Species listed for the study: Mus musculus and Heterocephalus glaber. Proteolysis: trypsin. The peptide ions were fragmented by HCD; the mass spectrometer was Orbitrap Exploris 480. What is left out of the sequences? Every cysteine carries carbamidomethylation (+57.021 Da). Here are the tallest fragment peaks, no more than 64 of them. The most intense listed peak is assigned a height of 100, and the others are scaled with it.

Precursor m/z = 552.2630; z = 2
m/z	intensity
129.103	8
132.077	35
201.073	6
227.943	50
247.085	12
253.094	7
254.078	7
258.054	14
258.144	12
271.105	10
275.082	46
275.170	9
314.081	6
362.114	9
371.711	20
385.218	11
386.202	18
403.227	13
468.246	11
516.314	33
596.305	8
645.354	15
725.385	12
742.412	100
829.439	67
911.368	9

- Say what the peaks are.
  y1-H2O (129.103); a2 (247.085); b2-NH3 (258.054); y2-NH3 (258.144); b2 (275.082); y2 (275.170); b3 (362.114); y6^2 (371.711); y3-H2O (385.218); y3-NH3 (386.202); y3 (403.227); internal PELQ (468.246); y4 (516.314); internal PELQQ (596.305); y5 (645.354); y6-NH3 (725.385); y6 (742.412); y7 (829.439)

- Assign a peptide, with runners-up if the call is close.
  NCSPELQQK, probability 0.99

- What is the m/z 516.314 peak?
  Ion: y4. m/z: 516.314. Corresponds to the last 4 residues (LQQK), charge 1+.

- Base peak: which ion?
  The ion y6 accounts for m/z 742.412: the last 6 residues (PELQQK), charge 1+.

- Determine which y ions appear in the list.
  y2, y3, y4, y5, y6 and y7.